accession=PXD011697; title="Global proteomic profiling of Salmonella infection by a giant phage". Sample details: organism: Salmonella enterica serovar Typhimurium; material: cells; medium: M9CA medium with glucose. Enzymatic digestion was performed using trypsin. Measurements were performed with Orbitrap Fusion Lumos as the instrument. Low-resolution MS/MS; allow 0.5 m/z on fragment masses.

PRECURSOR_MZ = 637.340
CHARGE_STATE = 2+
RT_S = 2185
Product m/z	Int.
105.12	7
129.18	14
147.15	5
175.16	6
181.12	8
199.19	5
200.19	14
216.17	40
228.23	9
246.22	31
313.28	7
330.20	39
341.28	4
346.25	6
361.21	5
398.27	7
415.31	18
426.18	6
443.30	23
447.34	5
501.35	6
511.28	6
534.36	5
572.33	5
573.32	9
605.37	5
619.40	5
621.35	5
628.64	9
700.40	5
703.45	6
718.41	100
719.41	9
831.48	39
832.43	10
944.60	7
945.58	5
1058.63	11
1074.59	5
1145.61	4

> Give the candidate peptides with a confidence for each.
KAELESAALDAR
How sure: very strong, 99%

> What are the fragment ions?
175.16 = y1 | 246.22 = y2 | 361.21 = y3 | 703.45 = y7 | 832.43 = y8 | 1074.59 = y10 | 1145.61 = y11 | 573.32 = y11++ | 200.19 = b2 | 228.23 = y2-H2O | 628.64 = prec-H2O++

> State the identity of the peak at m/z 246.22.
The peak at m/z 246.22 is assigned to y2, which represents the last 2 residues (AR), charge 1+.

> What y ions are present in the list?
y1, y2, y3, y7, y8, y10 and y11.

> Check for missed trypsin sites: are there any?
1 in total, after K1.

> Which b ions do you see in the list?
b2.